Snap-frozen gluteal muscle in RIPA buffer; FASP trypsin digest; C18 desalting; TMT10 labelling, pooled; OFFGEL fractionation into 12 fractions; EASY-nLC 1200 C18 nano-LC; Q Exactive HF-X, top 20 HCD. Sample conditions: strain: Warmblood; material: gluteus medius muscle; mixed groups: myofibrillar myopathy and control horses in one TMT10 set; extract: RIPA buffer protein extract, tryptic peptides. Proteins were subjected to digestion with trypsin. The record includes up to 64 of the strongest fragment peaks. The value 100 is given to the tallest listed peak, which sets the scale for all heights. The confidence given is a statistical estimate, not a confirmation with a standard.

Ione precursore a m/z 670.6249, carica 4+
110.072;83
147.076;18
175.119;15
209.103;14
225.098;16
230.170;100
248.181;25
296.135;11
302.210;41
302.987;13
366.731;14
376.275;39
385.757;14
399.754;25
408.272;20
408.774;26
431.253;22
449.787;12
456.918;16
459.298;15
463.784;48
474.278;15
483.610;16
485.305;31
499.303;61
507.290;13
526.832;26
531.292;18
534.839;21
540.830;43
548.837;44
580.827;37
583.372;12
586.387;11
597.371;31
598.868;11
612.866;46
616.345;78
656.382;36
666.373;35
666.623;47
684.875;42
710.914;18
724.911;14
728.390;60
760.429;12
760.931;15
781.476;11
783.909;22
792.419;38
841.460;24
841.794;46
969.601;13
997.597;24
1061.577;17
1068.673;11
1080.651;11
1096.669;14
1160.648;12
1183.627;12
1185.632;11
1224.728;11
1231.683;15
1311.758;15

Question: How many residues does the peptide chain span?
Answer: It contains 20 residues.

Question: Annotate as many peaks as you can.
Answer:
  376.275 y1 +K[+229.1629]
  302.210 y3 2+ +AR
  366.731 y4 2+ +E
  431.253 y5 2+ +E
  1061.577 y7 +AE
  531.292 y7 2+
  1160.648 y8 +V
  580.827 y8 2+
  1231.683 y9 +A
  616.345 y9 2+
  684.875 y10 2+ +H
  456.918 y10 3+
  728.390 y11 2+ +S
  792.419 y12 2+ +Q
  399.754 b5 2+
  463.784 b6 2+ +Q
  997.597 b7 +A
  499.303 b7 2+
  1096.669 b8 +V
  548.837 b8 2+
  1224.728 b9 +Q
  612.866 b9 2+
  1311.758 b10 +S
  656.382 b10 2+
  724.911 b11 2+ +H
  483.610 b11 3+
  760.429 b12 2+ +A
  507.290 b12 3+
  586.387 y3-NH3
  783.909 y12-NH3 2+
  781.476 b5-NH3
  969.601 a7
  1068.673 a8
  666.373 precursor-NH3 4+
  209.103 internal HA
  225.098 internal SH
  296.135 internal SHA
  110.072 imm H
  230.170 intact tag
  666.623 precursor-NH3 4+ 13C
  760.931 b12 2+ 13C

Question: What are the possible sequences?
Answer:
1) [+229.1629]-LRGIEQAVQSHAVAEEEARK[+229.1629] [99%]

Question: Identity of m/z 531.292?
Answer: mz=531.292; ion=y7 2+; description=the last 7 residues (AEEEARK), charge 2+

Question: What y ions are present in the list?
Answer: y1, y3, y4, y5, y7, y8, y9, y10, y11 and y12.

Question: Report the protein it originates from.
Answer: MICOS complex subunit MIC60 (IMMT, F6R6Y0), residues 544 to 563; it is shared, with other genes numbering 1.